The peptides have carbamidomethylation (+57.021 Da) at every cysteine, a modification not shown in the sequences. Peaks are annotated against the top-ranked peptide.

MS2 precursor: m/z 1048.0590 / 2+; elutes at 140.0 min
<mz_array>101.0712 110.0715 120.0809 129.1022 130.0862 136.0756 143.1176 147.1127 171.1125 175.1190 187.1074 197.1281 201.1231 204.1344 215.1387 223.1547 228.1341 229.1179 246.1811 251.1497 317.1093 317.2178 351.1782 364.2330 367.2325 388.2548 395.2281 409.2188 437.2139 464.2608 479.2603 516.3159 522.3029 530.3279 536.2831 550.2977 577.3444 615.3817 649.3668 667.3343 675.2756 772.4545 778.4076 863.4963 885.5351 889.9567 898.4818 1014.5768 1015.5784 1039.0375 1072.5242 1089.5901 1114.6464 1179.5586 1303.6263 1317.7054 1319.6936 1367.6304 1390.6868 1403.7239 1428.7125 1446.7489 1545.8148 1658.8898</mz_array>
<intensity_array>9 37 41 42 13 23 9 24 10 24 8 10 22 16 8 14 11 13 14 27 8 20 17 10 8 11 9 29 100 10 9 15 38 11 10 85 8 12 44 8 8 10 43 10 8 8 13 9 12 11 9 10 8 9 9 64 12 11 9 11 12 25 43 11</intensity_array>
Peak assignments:
147.11	y1 +K
246.18	y2 +V
317.22	y3 +A
388.25	y4 +A
516.32	y5 +Q
615.38	y6 +V
863.50	y8 +TF
1317.71	y12
1446.75	y13 +E
1545.81	y14 +V
1658.89	y15 +I
898.48	y16²⁺ +H
437.21	b4
550.30	b5 +I
649.37	b6 +V
778.41	b7 +E
667.33	b12²⁺
889.96	b16²⁺
129.10	y1-H2O
130.09	y1-NH3
409.22	a4
522.30	a5
143.12	AV-CO internal
171.11	AV internal
201.12	VE-CO internal
223.15	IH-CO internal
228.13	VQ internal
229.12	VE internal
251.15	IH internal
364.23	IHI internal
479.26	HIVE internal
101.07	imm Q
110.07	imm H
120.08	imm F
Interpretation: GEIHIVEPELDTFVQAAVK
Chance of being right: 0.99
Mods: none
Formula: C95H151N23O30
Bonds covered: 13 of 18
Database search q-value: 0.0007
Residues the ladder does not order: G1-I3, P8-D11

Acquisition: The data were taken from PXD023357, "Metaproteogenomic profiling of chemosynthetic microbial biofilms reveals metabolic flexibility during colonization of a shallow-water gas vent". Experimental condition: organism: microbial mat metagenome (Epsilon- and Gammaproteobacteria); material: filamentous microbial biofilm; setting: shallow-water marine gas vent, about 3 m depth; extract: total protein, Laemmli buffer and urea, in-gel trypsin digest; method: label-free nanoLC-MS/MS, C18, Q Exactive HF, data-dependent acquisition. The digestion used trypsin.